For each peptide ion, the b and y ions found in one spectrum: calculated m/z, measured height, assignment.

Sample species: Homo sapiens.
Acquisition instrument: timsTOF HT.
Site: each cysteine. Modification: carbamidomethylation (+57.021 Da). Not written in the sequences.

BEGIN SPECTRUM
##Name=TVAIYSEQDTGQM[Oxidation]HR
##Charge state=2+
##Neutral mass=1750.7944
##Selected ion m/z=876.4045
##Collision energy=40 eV
272.160 | 100 [b3]
312.178 | 64 [y2]
548.308 | 30 [b5]
644.293 | 70 [y5]
745.341 | 40 [y6]
764.383 | 42 [b7]
860.368 | 44 [y7]
988.427 | 100 [y8]
1204.501 | 73 [y10]
1367.564 | 85 [y11]
1551.686 | 68 [y13]
END SPECTRUM

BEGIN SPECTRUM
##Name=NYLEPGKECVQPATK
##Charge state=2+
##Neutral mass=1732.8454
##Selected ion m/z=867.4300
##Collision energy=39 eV
278.114 | 100 [b2]
391.198 | 75 [b3]
416.250 | 63 [y4]
520.240 | 86 [b4]
932.451 | 36 [y8]
1117.567 | 35 [y10]
1214.620 | 27 [y11]
1318.610 | 65 [b11]
END SPECTRUM

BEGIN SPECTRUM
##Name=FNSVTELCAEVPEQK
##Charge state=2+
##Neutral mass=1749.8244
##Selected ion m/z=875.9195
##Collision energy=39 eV
448.219 | 28 [b4]
501.267 | 100 [y4]
600.335 | 12 [y5]
678.309 | 13 [b6]
729.378 | 48 [y6]
800.415 | 27 [y7]
960.445 | 11 [y8]
1022.461 | 19 [b9]
1073.530 | 20 [y9]
1151.504 | 14 [b10]
1202.572 | 14 [y10]
1250.572 | 9 [b11]
1303.620 | 23 [y11]
1402.688 | 27 [y12]
END SPECTRUM

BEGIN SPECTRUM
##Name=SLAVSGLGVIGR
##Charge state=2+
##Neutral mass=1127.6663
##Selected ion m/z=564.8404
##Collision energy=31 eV
201.123 | 33 [b2]
371.229 | 100 [b4]
501.314 | 45 [y5]
614.398 | 47 [y6]
671.420 | 22 [y7]
758.452 | 30 [y8]
857.520 | 23 [y9]
928.557 | 62 [y10]
END SPECTRUM

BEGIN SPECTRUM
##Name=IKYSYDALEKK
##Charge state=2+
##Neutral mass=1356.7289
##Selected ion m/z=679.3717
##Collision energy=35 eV
405.250 | 77 [b3]
588.372 | 55 [y5]
953.494 | 36 [y8]
954.493 | 96 [b8]
1083.536 | 100 [b9]
1116.557 | 61 [y9]
END SPECTRUM

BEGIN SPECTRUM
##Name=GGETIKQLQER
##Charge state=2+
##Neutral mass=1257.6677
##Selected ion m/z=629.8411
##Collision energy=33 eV
545.304 | 62 [y4]
673.363 | 62 [y5]
801.458 | 50 [y6]
827.462 | 100 [b8]
914.542 | 52 [y7]
END SPECTRUM

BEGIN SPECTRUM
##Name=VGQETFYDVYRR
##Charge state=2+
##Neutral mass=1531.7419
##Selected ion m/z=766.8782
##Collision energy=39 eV
414.198 | 28 [b4]
593.352 | 100 [y4]
825.378 | 52 [b7]
940.405 | 20 [b8]
1018.510 | 21 [y7]
END SPECTRUM

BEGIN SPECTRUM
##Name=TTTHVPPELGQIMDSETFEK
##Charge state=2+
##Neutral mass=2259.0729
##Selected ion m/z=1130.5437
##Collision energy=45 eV
441.209 | 86 [b4]
524.271 | 100 [y4]
540.278 | 40 [b5]
637.330 | 84 [b6]
740.346 | 58 [y6]
855.373 | 40 [y7]
863.426 | 32 [b8]
END SPECTRUM

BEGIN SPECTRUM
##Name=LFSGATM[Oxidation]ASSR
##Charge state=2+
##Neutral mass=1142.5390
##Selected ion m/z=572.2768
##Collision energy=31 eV
261.160 | 33 [b2]
262.151 | 39 [y2]
348.192 | 26 [b3]
420.220 | 30 [y4]
476.250 | 11 [b5]
567.255 | 16 [y5]
668.303 | 15 [y6]
739.340 | 11 [y7]
796.362 | 22 [y8]
883.394 | 100 [y9]
1030.462 | 24 [y10]
END SPECTRUM

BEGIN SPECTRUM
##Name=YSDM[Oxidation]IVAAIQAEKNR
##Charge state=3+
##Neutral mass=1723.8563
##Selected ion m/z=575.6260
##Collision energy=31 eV
513.165 | 40 [b4]
546.299 | 65 [y4]
550.315 | 61 [y10²⁺]
606.857 | 100 [y11²⁺]
617.337 | 60 [y5]
737.888 | 48 [y13²⁺]
745.395 | 45 [y6]
781.404 | 35 [y14²⁺]
858.479 | 32 [y7]
867.392 | 27 [b8]
1000.553 | 19 [y9]
1099.622 | 27 [y10]
END SPECTRUM

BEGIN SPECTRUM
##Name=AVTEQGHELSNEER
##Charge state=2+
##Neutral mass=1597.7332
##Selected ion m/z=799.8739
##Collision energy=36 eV
272.160 | 66 [b3]
547.247 | 63 [y4]
723.342 | 100 [b7]
876.406 | 51 [y7]
1198.545 | 54 [y10]
END SPECTRUM

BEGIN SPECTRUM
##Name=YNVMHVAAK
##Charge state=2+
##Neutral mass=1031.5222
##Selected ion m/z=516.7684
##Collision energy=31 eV
278.114 | 92 [b2]
289.187 | 93 [y3]
377.182 | 79 [b3]
388.255 | 61 [y4]
525.314 | 84 [y5]
656.355 | 38 [y6]
744.350 | 100 [b6]
755.423 | 40 [y7]
869.466 | 35 [y8]
END SPECTRUM